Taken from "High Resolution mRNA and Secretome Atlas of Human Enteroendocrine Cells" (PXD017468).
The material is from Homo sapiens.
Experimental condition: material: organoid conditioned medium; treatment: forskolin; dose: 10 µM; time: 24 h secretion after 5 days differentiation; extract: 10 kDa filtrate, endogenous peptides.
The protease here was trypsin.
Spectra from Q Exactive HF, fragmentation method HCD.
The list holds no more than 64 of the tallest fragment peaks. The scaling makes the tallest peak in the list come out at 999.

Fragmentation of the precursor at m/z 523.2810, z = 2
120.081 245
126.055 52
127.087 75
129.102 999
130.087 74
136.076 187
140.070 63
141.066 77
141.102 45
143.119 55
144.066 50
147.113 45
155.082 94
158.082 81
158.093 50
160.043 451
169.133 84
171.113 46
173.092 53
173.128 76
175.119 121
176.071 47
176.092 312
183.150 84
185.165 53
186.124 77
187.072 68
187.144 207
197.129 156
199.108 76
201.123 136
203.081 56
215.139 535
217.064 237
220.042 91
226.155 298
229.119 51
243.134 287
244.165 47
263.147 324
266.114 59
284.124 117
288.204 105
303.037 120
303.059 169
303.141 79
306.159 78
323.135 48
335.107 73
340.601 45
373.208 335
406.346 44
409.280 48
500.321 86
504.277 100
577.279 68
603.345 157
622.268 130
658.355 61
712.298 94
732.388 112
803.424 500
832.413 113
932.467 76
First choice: LEAEVSELR
Reliability: 0.99
Modified residues: none
Calculated mass: 1044.5451 Da
Error: +2.2 ppm
Share of listed intensity explained: 23%
Cleavages seen: 7 of 8
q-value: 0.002
Species: Homo sapiens
Fragment annotation: 158.09 = y1-NH3, 175.12 = y1, 215.14 = a2, 243.13 = b2, 288.20 = y2, 504.28 = y4, 603.35 = y5, 732.39 = y6, 803.42 = y7, 932.47 = y8